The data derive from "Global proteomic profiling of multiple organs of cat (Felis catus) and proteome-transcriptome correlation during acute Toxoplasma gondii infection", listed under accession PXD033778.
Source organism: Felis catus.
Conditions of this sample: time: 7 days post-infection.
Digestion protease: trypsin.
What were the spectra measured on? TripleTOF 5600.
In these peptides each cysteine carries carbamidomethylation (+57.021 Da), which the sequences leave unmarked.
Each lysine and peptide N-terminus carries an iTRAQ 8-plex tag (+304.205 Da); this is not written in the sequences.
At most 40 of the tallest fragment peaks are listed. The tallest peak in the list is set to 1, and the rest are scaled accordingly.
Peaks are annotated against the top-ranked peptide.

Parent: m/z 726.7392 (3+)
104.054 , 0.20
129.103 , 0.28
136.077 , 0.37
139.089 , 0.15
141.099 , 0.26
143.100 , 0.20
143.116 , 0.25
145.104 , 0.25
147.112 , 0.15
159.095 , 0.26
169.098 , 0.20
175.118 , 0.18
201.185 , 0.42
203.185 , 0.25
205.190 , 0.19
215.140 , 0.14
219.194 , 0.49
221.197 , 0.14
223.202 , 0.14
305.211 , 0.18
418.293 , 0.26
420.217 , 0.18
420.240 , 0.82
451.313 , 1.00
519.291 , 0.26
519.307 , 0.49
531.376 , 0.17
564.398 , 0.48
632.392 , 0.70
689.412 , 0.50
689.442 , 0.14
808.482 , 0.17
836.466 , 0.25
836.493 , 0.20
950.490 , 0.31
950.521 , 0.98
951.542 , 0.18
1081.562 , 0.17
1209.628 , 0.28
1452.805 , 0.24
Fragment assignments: y1 (451.31), y2 (564.40), b1 (420.24), b2 (519.31), b3 (632.39), b4 (689.41), b5 (836.49), b6 (950.52), b7 (1081.56), b9 (1209.63), a5 (808.48), Imm-M (104.05), Imm-Y (136.08), whole tag (305.21)
Likeliest peptide: DVIGFNMAGLEYLK - confident
PTMs: only the fixed ones
Theoretical neutral mass: 2177.2016 Da
Error: -2.7 ppm
Neutral mass: 2177.196 Da
Order taken from the database: A8-G9, L10-Y12